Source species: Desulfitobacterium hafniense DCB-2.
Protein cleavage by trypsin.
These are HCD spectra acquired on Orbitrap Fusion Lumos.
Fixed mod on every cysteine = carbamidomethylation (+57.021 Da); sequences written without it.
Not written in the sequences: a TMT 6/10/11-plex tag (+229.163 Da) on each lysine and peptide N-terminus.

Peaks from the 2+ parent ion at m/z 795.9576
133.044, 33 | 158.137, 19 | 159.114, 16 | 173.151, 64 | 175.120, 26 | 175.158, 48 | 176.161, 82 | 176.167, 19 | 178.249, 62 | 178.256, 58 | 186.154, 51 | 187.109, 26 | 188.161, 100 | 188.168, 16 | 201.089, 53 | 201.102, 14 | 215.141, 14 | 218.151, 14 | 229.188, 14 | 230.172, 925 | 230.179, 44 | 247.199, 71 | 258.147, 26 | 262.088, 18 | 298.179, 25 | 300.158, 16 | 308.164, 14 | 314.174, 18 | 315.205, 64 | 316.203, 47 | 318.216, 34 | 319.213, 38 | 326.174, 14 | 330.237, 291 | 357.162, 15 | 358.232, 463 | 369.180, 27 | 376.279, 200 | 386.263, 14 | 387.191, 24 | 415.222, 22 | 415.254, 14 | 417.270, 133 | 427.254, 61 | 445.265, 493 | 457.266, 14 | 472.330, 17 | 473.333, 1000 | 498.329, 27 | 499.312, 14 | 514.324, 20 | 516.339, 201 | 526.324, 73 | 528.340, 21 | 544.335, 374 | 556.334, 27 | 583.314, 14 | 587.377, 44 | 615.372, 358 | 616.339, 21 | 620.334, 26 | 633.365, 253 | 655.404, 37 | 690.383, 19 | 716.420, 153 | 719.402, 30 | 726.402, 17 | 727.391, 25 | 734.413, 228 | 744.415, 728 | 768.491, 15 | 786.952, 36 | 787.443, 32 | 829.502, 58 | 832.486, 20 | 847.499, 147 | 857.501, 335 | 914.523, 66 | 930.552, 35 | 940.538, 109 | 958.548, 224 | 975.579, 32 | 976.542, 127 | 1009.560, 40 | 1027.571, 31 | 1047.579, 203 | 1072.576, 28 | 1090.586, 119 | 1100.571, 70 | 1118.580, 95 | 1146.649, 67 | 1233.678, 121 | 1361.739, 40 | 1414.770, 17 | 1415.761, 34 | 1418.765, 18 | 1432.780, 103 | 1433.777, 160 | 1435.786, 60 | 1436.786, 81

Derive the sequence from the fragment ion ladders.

Precursor m/z 795.9576, charge 2+, neutral mass 1589.901 Da.

y series (read from the C-terminus; start 19.018, water plus a proton):
y1 376.279: +357.261 = K(+229.16)
y2 473.333: +97.054 = P
y3 633.365: +160.032 = C(+57.02)
y4 734.413: +101.048 = T
y5 847.499: +113.086 = L/I
y6 976.542: +129.043 = E
y7 1047.579: +71.037 = A
y8 1146.649: +99.070 = V
y9 1233.678: +87.029 = S
From the final y ion to the whole peptide (MH+): 357.23 = Q with the terminal +229.16

Reading from the N-terminal end, the b series starts at a proton (1.007):
b1 358.232: +357.225 = Q with the terminal +229.16
b2 445.265: +87.033 = S
b3 544.335: +99.070 = V
b4 615.372: +71.037 = A
b5 744.415: +129.043 = E
b6 857.501: +113.086 = L/I
b7 958.548: +101.047 = T
b8 1118.580: +160.032 = C(+57.02)
Interval from the last b ion to the full peptide (MH+ less H2O): 454.32 = a gap (could be K(+229.16) + P, in either order)

The match is the peptide QSVAELTCPK. Its calculated mass is 1589.885 Da. These steps cannot tell L from I.

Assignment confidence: 99%
Fragment annotation: 473.333 y2, 230.172 tag ion, 744.415 b5, 445.265 b2, 358.232 b1, 544.335 b3, 615.372 b4, 857.501 b6, 330.237 a1, 633.365 y3, 734.413 y4, 958.548 b7, 1047.579 y7, 516.339 a3, 376.279 y1, 716.420 a5, 847.499 y5, 417.270 a2, 976.542 y6, 1233.678 y9, 1090.586 a8, 940.538 b7-H2O, 1118.580 b8, 526.324 b3-H2O, 1100.571 b8-H2O, 1146.649 y8, 427.254 b2-H2O, 829.502 a6, 201.089 int(AE), 587.377 a4, 786.952 prec-H2O++, 930.552 a7, 133.044 Imm-C(cam), 787.443 prec-NH3++, 187.109 int(SV), 258.147 int(SVA), 727.391 b5-NH3, 387.191 int(SVAE), 415.222 int(AELT), 616.339 y3-NH3, 262.088 int(TC), 314.174 int(AEL), 726.402 b5-H2O, 300.158 int(VAE), 159.114 int(SV-CO), 215.141 int(LT)